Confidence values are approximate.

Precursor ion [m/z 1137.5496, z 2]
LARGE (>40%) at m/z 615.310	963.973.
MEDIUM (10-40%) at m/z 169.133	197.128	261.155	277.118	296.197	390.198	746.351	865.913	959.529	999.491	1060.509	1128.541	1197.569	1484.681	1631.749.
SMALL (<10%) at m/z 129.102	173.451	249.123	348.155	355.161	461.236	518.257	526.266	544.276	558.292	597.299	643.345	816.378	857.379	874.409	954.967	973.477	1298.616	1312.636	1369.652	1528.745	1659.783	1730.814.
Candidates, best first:
1) EFAPVVFDATHSVQMPGAEGGK (high, 99%)
PTMs: none
Monoisotopic mass: 2273.0787 Da
Precursor mass error: +2.6 ppm
Protein's organism: Sulfurospirillum multivorans
Measured neutral mass: 2273.085 Da
Residues whose order the peaks leave open: E1-F2, P4-V5, G20-K22
Peaks accounted for: y1-18 = 129.102; internal-PV-28 = 169.133; internal-PV = 197.128; a2 = 249.123; y3 = 261.155; b2 = 277.118; internal-PVV = 296.197; b3 = 348.155; internal-PGAE = 355.161; y4 = 390.198; y5 = 461.236; y6 = 518.257; b5-18 = 526.266; b5 = 544.276; internal-PVVFD = 558.292; y7-18 = 597.299; y7 = 615.310; b6 = 643.345; y8 = 746.351; y16(2+) = 816.378; y9-17 = 857.379; y17(2+) = 865.913; y9 = 874.409; y19-18(2+) = 954.967; y19(2+) = 963.973; y10 = 973.477; y20(2+) = 999.491; y11 = 1060.509; prec-18(2+) = 1128.541; y12 = 1197.569; y13 = 1298.616; y14 = 1369.652; y15 = 1484.681; b14 = 1528.745; y16 = 1631.749; b15 = 1659.783; y17 = 1730.814

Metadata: The study covers Sulfurospirillum multivorans and Sulfurospirillum cavolei NBRC 109482. The sample: material: cells; extract: crude extract, short SDS gel cleanup. Proteins were cut into peptides with trypsin. Measured on Orbitrap Fusion (HCD).